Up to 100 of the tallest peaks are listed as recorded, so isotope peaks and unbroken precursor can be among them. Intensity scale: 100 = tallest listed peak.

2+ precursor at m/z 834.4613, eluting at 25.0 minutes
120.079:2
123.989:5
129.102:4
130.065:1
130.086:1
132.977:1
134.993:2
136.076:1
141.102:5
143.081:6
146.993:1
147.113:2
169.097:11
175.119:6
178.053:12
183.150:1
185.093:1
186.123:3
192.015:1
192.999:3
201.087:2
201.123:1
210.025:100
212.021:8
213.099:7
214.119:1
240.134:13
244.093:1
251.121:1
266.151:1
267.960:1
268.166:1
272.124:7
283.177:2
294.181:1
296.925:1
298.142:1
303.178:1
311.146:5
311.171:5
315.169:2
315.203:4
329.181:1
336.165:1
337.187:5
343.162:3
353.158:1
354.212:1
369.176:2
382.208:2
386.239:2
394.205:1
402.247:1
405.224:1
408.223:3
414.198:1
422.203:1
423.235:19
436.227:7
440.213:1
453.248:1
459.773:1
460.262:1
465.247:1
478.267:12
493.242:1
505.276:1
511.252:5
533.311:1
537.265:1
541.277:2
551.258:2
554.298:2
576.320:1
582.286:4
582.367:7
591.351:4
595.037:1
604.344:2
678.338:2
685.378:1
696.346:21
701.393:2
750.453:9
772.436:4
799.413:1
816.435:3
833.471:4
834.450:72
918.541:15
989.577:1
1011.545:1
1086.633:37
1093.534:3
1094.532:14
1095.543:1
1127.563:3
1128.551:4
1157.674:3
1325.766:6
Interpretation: AAEAPAAPAPAPAPVAPAK
Estimated confidence: 0.99
Molecular formula: C76H122N20O22
Calculated mass: 1666.9043 Da
Precursor mass error: +2.3 ppm
Bonds covered: 13 of 18
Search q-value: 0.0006
From protein: Histone (MELA_02465, A0A564ZL73)
Position in protein: 65-83
Measured neutral mass: 1666.908 Da
Order not fixed by the main ion series: P10-A11, P12-A13, P14-V15, P17-A18
Peak labels: 147.113 (y1), 315.203 (y3), 386.239 (y4), 582.367 (y6), 750.453 (y8), 918.541 (y10), 459.773 (y10^2), 989.577 (y11), 1086.633 (y12), 1157.674 (y13), 1325.766 (y15), 143.081 (b2), 272.124 (b3), 343.162 (b4), 440.213 (b5), 511.252 (b6), 582.286 (b7), 129.102 (y1-H2O), 130.086 (y1-NH3), 201.123 (y2-NH3), 422.203 (b5-H2O), 493.242 (b6-H2O), 315.169 (a4), 240.134 (internal APA), 266.151 (internal PAP), 268.166 (internal APV), 298.142 (internal EAP), 311.171 (internal APAA), 337.187 (internal PAAP), 369.176 (internal AEAP), 408.223 (internal PAAPA), 505.276 (internal PAAPAP), 533.311 (internal PAPAPV)

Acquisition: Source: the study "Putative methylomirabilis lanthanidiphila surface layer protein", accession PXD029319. Species of origin: Candidatus Methylomirabilis lanthanidiphila. SDS-boiled, ultracentrifuged S-layer enrichment; urea denaturation, DTT/iodoacetamide, trypsin or chymotrypsin digestion, Oasis HLB desalting; nanoLC C18 gradient, Q Exactive Plus, Top10 DDA. Sample details: material: enriched S-layer patches from bioreactor enrichment culture; medium: nitrite mineral medium with methane; extract: S-layer enrichment (SDS boiling, ultracentrifugation). Digest: trypsin.